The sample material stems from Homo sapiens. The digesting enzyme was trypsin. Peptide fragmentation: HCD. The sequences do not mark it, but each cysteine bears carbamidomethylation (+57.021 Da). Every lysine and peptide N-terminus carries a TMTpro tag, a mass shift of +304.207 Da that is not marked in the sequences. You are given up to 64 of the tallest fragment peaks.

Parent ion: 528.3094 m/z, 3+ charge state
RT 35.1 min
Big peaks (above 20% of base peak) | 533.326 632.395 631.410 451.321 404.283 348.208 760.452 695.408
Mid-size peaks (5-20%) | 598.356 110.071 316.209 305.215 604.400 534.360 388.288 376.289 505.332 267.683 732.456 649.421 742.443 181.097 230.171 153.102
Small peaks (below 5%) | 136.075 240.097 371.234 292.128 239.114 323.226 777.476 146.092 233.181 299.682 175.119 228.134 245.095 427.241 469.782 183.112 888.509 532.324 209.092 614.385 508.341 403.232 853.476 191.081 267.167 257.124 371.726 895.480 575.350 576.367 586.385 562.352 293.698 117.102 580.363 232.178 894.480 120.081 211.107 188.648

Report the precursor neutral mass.
The value is 1581.906 Da, the product of (m/z − 1.00728) and 3.

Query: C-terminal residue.
K, that is, lysine.

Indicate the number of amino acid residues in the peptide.
8 amino acid residues.

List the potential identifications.
VEVQQPM[Oxidation]K
Estimated confidence: very high, 99%

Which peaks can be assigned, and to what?
int VQ 228.134
int PM[Oxidation] 245.095
int QQ 257.124
y2-CH4SO^2+ 267.683
y2^2+ 299.682
intact tag 305.215
y3-CH4SO^2+ 316.209
y3^2+ 348.208
a1 376.289
b1 404.283
y1 451.321
a2 505.332
b2 533.326
y2-CH4SO 534.360
y2 598.356
a3 604.400
b3-H2O 614.385
y3-CH4SO 631.410
b3 632.395
y3 695.408
a4 732.456
b4-H2O 742.443
b4 760.452
b5 888.509

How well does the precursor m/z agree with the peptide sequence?
Referenced to the computed m/z of 528.3088, the error is +1.1 ppm.